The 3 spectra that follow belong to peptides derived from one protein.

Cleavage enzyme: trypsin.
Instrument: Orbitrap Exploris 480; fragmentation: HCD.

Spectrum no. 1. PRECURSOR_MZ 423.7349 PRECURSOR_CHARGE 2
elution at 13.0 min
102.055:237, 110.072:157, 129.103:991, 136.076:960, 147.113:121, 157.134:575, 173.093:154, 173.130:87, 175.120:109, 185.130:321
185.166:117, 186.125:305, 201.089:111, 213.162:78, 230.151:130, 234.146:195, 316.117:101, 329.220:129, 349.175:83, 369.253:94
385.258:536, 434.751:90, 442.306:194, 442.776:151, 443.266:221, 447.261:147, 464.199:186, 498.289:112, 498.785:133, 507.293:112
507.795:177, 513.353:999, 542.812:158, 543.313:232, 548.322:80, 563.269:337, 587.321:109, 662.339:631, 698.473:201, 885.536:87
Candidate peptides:
#1 ALVVDDSK, probability 99%
Identified fragments: y1+ at 147.113; y2+ at 234.146; y3+ at 349.175; y4+ at 464.199; y5+ at 563.269; y6+ at 662.339; b2+ at 185.130; b5+ at 498.289; y1-H2O+ at 129.103; a2+ at 157.134
Further peaks fit a co-eluting peptide: TKVLYAEDAGKPLRK (4+), giving b2+ at 230.151; b3+ at 329.220; b4+ at 442.306; y4+ at 513.353; y6+ at 698.473

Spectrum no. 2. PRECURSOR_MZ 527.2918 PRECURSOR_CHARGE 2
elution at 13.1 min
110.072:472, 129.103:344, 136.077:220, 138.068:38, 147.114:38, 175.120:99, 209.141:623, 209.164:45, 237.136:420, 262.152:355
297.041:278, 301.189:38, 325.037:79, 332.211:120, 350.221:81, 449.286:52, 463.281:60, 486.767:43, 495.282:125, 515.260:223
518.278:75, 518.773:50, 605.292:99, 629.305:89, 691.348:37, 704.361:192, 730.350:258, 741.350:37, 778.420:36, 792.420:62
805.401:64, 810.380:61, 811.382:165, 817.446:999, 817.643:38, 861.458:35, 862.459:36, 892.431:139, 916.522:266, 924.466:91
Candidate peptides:
#1 HVLVVEDSR, probability 99%
Identified fragments: y1+ at 175.120; y2+ at 262.152; y5+ at 605.292; y6+ at 704.361; y7+ at 817.446; y8+ at 916.522; b2+ at 237.136; b3+ at 350.221; b4+ at 449.286; b3-H2O+ at 332.211; b8-H2O+ at 861.458; a2+ at 209.141; prec-NH3++ at 518.773; imm(H) at 110.072; b8-H2O+ 13C at 862.459

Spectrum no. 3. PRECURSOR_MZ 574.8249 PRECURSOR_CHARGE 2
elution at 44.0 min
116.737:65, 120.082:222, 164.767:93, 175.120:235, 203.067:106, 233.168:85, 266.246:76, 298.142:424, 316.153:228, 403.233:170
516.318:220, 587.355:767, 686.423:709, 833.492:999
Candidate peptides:
#1 DSIFVAILDR, probability 99%
Identified fragments: y1+ at 175.120; y3+ at 403.233; y4+ at 516.318; y5+ at 587.355; y6+ at 686.423; y7+ at 833.492; b2+ at 203.067; b3+ at 316.153; b3-H2O+ at 298.142; imm(F) at 120.082

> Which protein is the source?
Two-component system response regulator (C3Y92_07975, A0A4P6HJ97, Solidesulfovibrio carbinolicus).

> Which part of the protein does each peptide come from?
HVLVVEDSR (6-14), DSIFVAILDR (50-59), ALVVDDSK (129-136).

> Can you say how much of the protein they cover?
Sequence coverage: 27/262 residues, 10%.